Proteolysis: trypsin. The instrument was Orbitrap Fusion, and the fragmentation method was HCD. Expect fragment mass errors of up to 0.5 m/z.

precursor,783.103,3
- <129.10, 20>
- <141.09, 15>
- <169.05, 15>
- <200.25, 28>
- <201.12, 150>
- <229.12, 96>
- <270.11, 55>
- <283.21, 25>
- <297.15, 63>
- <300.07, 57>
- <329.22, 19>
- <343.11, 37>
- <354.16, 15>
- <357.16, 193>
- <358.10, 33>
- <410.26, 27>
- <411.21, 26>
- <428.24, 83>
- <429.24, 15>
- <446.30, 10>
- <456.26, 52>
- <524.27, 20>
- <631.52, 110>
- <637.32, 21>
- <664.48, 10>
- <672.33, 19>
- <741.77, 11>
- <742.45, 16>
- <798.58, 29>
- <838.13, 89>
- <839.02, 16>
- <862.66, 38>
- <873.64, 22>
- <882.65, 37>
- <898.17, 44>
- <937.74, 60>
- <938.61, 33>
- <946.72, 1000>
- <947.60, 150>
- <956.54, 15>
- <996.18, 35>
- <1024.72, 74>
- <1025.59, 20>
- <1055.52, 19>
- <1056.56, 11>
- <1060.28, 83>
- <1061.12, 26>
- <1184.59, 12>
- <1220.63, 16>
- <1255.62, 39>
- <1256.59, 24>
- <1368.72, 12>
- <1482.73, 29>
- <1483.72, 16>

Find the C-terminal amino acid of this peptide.
Lysine, symbol K.

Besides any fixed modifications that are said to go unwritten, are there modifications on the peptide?
The answer is no.

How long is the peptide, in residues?
A total of 22 residues.

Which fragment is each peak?
129.10 = y1-18, 201.12 = a2 or y2-17, 229.12 = b2, 300.07 = b3, 357.16 = b4, 358.10 = b4 iso1, 428.24 = y4-18 or a5, 456.26 = b5, 631.52 = y17^3, 672.33 = y6, 798.58 = y14^2, 838.13 = b16^2, 862.66 = y15^2, 898.17 = y16^2, 946.72 = y17^2, 956.54 = y8, 996.18 = y18^2, 1024.72 = y19^2, 1060.28 = y20^2, 1184.59 = y10, 1255.62 = y11, 1256.59 = y11 iso1, 1368.72 = y12, 1482.73 = y13, 1483.72 = y13 iso1

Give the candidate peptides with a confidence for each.
DIAGVPAQINIAEVRKPELDAK (99%)

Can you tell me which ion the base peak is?
m/z 946.72 is due to y17^2, that is, the last 17 residues (PAQINIAEVRKPELDAK), charge 2+.

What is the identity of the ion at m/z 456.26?
For m/z 456.26, the assignment is b5: the first 5 residues (DIAGV), charge 1+.